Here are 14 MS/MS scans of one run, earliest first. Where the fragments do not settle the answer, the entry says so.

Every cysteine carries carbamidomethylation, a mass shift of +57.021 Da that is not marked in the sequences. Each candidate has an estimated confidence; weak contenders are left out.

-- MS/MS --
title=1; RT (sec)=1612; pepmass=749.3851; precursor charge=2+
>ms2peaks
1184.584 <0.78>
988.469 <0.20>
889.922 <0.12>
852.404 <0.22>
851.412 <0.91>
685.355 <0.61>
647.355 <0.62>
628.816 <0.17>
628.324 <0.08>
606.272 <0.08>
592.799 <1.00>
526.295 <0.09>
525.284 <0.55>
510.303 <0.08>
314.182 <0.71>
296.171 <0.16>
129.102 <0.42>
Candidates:
#1 GGKAPVHPNDHVNR | good
Interpreted peaks: 592.799 y10++ | 851.412 y7 | 1184.584 y10 | 314.182 b4 | 647.355 b7 | 525.284 y4 | 988.469 y8 | 296.171 b4-H2O | 510.303 b6

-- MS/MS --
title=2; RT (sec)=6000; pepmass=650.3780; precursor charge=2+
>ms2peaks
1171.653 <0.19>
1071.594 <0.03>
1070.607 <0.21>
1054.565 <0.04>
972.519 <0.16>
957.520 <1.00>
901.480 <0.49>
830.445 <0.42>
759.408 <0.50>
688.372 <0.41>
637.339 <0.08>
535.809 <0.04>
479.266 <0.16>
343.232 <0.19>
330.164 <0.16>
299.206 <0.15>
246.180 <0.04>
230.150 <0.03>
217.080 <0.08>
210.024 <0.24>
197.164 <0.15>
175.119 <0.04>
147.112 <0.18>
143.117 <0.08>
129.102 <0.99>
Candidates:
#1 KTLPEETLAAVK | good
Interpreted peaks: 957.520 y9 | 129.102 y1-H2O | 1070.607 y10 | 1171.653 y11 | 343.232 b3 | 147.112 y1 | 479.266 y9++ | 299.206 y3-H2O | 1054.565 b10 | 246.180 y2 | 535.809 y10++ | 230.150 b2
Another precursor seems to contribute: TDLAAAAGLQTNR/2 at m/z 651.34, with 175.119 y1 | 217.080 b2 | 330.164 b3 | 688.372 y6 | 759.408 y7 | 830.445 y8 | 901.480 y9 | 972.519 y10

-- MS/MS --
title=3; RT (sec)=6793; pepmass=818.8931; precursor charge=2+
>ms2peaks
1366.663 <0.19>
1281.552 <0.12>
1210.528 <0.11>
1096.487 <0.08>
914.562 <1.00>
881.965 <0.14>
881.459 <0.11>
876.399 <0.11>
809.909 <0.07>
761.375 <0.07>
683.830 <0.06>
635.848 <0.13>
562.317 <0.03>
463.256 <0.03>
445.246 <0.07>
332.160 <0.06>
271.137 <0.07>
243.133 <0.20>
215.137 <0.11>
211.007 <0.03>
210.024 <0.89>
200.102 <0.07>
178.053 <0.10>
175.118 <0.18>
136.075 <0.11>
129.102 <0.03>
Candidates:
#1 ELIANGYDADATEVR | firm
Interpreted peaks: 243.133 b2 | 175.118 y1 | 1281.552 y12 | 215.137 a2 | 1210.528 y11 | 876.399 b8 | 136.075 imm(Y) | 1096.487 y10 | 761.375 b7

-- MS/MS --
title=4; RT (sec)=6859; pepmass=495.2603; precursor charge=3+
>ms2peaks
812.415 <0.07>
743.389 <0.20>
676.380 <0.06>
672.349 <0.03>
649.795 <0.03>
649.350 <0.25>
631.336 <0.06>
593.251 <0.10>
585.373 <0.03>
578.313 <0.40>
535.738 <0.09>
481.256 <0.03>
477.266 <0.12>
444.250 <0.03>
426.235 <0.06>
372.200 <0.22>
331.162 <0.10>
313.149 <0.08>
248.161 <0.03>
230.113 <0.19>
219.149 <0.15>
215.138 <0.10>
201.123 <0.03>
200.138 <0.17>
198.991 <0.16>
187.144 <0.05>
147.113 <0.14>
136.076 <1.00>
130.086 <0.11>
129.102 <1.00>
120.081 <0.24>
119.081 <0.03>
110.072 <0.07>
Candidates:
#1 TQTLVEYATTQTK | firm
Interpreted peaks: 136.076 imm(Y) | 129.102 y1-H2O | 578.313 y5 | 649.350 y6 | 230.113 b2 | 147.113 y1 | 477.266 y4 | 130.086 y1-NH3 | 215.138 int. TL | 331.162 b3 | 313.149 b3-H2O | 812.415 y7 | 426.235 b4-H2O | 631.336 y6-H2O | 187.144 int. TL-CO | 248.161 y2 | 672.349 b6 | 444.250 b4

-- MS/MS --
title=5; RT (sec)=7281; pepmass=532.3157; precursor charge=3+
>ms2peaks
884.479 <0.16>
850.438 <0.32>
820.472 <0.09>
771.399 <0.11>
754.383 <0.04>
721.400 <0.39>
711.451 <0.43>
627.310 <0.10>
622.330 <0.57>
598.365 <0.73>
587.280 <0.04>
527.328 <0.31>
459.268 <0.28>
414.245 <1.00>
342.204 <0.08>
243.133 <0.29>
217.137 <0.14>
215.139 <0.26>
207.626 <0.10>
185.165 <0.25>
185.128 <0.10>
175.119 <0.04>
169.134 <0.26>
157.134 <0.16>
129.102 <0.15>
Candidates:
#1 AIKEGNTGILALPAAR | good
Interpreted peaks: 414.245 y4 | 598.365 y6 | 711.451 y7 | 527.328 y5 | 157.134 a2 | 884.479 b9 | 771.399 b8 | 207.626 y4++ | 185.128 b2 | 175.119 y1

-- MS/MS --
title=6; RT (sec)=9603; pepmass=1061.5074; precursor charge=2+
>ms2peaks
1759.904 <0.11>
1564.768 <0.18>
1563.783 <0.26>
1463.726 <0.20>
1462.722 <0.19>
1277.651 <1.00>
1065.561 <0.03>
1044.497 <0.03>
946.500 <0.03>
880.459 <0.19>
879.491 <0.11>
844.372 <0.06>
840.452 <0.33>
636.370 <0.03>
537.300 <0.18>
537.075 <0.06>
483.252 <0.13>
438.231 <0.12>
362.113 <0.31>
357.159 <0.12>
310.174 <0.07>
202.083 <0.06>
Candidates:
#1 SNCPVTGQPDWGSVVVQYK picked at isotope +1 | good
Interpreted peaks: 1277.651 y11 | 362.113 b3 | 1563.783 y14 | 1463.726 y13 iso1 | 1462.722 y13 | 880.459 y16++ | 537.300 y4 | 483.252 int. PVTGQ | 357.159 int. CPV | 438.231 y3 | 879.491 y8 | 1759.904 y16 | 310.174 y2 | 202.083 b2 | 844.372 b8 | 1065.561 y9 | 636.370 y5

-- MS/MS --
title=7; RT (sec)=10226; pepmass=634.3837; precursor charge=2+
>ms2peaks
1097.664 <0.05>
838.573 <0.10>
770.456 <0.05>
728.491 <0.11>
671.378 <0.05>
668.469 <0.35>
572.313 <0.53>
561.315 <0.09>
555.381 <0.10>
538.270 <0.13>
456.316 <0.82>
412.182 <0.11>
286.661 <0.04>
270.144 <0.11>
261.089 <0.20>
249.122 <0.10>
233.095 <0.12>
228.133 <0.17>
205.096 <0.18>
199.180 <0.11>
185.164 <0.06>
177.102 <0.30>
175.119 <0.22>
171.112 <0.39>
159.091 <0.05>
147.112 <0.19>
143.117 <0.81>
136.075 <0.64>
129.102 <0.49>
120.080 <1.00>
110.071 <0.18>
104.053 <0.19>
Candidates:
#1 GLGSDGILVPVIK | firm
Interpreted peaks: 456.316 y4 | 143.117 a2 | 129.102 y1-H2O | 171.112 b2 | 668.469 y6 | 147.112 y1 | 228.133 b3 | 412.182 b5-H2O | 555.381 y5 | 838.573 y8 | 1097.664 y11

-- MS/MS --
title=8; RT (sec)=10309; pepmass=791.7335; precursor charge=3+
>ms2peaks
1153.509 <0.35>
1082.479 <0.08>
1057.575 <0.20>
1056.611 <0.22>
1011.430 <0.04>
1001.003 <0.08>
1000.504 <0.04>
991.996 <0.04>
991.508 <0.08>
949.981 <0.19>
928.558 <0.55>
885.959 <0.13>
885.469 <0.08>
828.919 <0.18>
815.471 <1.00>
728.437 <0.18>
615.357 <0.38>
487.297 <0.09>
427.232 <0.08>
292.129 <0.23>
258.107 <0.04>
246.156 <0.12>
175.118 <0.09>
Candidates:
#1 LAQNPQDDEAAYQLSIQQLAR picked at isotope +1 | good
Interpreted peaks: 815.471 y7 | 928.558 y8 | 615.357 y5 | 1153.509 b11 | 292.129 int. YQ | 1056.611 y9 | 728.437 y6 | 246.156 y2 | 175.118 y1 | 487.297 y4 | 1082.479 b10 | 427.232 b4 | 1011.430 b9

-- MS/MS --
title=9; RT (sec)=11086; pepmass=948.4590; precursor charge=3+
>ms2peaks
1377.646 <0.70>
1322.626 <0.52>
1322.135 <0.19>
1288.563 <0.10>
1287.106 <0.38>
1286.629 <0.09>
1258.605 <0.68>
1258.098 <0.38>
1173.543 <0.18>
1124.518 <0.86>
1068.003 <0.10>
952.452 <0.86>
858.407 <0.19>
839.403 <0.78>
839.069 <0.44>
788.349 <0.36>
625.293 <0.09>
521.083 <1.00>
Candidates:
#1 VTAGPGINTEPFWGKDGNTLYFTSDR | good
Interpreted peaks: 1124.518 y19++ | 952.452 y16++ | 1258.605 y22++ iso1 | 1322.626 y24++ iso1 | 1258.098 y22++ | 788.349 y6 | 1322.135 y24++ | 1173.543 y10 | 1288.563 y11 | 625.293 y5 | 1286.629 y23++

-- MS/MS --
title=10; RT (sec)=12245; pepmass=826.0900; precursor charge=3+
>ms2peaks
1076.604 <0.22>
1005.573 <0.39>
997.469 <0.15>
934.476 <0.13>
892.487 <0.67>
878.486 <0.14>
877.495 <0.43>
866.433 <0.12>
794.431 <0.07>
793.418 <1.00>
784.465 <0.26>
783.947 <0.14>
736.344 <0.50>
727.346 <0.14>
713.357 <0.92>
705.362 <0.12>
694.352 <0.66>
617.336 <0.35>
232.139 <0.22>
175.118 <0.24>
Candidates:
#1 HIGTELGTGMSTSQALVVSDFLGR | good
Interpreted peaks: 793.418 y7 | 892.487 y8 | 694.352 y6 | 736.344 b15++ | 1005.573 y9 | 175.118 y1 | 232.139 y2 | 1076.604 y10 | 997.469 b10 | 866.433 b9

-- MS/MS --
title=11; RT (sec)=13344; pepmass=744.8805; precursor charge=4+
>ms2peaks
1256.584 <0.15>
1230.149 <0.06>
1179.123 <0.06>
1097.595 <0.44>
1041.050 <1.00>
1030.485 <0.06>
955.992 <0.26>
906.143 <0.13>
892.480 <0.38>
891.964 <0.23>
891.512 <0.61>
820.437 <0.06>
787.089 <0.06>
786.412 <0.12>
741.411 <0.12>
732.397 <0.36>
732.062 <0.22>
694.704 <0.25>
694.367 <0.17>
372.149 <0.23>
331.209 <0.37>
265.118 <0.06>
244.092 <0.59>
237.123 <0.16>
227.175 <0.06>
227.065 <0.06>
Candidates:
#1 DQQFTYLGLQTLYDRYFIHKDGVR | good
Interpreted peaks: 1041.050 y17++ | 244.092 b2 | 1097.595 y18++ | 331.209 y3 | 732.397 y18+++ iso1 | 955.992 y15++ | 694.704 y17+++ iso1 | 372.149 b3 | 891.964 y14++ | 732.062 y18+++ | 694.367 y17+++ | 237.123 int. TY-CO | 786.412 y19+++ | 265.118 int. TY | 1179.123 y19++ | 227.065 b2-NH3

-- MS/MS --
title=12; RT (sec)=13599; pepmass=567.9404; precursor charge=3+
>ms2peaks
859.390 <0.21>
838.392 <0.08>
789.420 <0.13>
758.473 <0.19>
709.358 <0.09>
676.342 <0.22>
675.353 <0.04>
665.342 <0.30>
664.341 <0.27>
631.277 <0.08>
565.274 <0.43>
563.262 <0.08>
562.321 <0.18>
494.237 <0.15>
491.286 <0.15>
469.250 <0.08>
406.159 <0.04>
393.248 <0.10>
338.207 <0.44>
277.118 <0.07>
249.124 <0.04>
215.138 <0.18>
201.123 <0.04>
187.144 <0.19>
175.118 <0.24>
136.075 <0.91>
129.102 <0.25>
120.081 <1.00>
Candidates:
#1 ITFEEMLEM[Oxidation]ASLGSK | good
Interpreted peaks: 120.081 imm(F) | 129.102 y1-H2O | 187.144 a2 | 562.321 y6 | 215.138 b2 | 491.286 y5 | 709.358 y7 | 838.392 y8 | 406.159 int. FEE

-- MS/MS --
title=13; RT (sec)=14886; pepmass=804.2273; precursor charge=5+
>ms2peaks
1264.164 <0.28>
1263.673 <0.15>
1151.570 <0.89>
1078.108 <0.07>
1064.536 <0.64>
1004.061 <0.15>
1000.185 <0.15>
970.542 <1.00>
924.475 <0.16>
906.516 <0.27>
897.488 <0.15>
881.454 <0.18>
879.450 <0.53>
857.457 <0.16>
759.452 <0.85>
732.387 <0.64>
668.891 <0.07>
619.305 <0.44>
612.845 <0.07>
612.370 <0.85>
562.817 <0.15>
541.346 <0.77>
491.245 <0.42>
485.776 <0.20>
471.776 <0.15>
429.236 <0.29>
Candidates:
#1 LLHIHENIPGVLSEINKVFAENGINISGQFLQTNEK picked at isotope +1 | good
Interpreted peaks: 970.542 b8 | 1151.570 y10 | 1064.536 y9 | 732.387 y6 | 879.450 y7 | 619.305 y5 | 491.245 y4 | 429.236 b7++ | 485.776 b8++ | 857.457 b7 | 562.817 b10++ | 1004.061 b18++ | 668.891 b12++

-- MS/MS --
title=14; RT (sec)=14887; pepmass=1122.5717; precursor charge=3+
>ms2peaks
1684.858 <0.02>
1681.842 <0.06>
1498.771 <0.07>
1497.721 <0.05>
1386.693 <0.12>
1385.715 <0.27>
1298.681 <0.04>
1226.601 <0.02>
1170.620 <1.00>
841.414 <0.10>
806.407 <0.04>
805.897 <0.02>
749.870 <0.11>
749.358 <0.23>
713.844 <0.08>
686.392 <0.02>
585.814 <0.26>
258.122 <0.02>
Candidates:
#1 LSSLGQGGSPQDVAEAIAWLSQPGSGSVNGQVLR | tentative
Interpreted peaks: 1170.620 y12 | 1385.715 y14 | 585.814 y12++ | 1681.842 b18 | 1497.721 b16 | 1298.681 y13 | 1684.858 y16 | 686.392 y6 | 258.122 int. AW | 1226.601 b13

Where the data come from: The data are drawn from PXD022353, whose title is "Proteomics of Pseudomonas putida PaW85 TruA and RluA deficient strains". The sample was prepared from Pseudomonas putida KT2440. The protein sample was treated with trypsin for digestion. Mass spectrometer used: LTQ Orbitrap XL.